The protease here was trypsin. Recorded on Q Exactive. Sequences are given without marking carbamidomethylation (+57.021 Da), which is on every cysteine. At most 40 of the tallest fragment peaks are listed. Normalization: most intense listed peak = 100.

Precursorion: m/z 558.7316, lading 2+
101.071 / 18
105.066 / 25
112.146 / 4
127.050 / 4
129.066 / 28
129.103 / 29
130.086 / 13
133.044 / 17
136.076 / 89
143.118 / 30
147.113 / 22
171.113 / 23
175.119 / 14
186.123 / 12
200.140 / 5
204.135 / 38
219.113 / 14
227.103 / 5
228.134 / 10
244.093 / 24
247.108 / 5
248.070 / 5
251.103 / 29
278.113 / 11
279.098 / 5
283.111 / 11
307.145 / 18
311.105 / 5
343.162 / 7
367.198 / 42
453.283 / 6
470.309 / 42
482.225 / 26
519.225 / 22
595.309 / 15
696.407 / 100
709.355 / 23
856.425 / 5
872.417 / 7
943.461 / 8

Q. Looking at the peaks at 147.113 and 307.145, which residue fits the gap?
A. The interval measures 160.032 and matches cysteine (C) with carbamidomethylation, residue mass 160.031.

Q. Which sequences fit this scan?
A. M(ox)YGVMPDCK
How sure: 0.90
Lower-ranked matches: MYGVM(ox)PDCK (0.05)
Same sequence; the site is what is uncertain.

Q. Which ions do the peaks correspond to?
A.
y1-H2O	129.103
y1-NH3	130.086
imm(C(cam))	133.044
imm(Y)	136.076
y1	147.113
b2-CH4SO	247.108
a2	283.111
y2	307.145
b2	311.105
y4	519.225
Likely co-fragmented peptide: AGDYNLDYGK [z=2] - b2 129.066, y2 204.135, b3 244.093, y3 367.198, y4 482.225, y5 595.309, y6 709.355, y7 872.417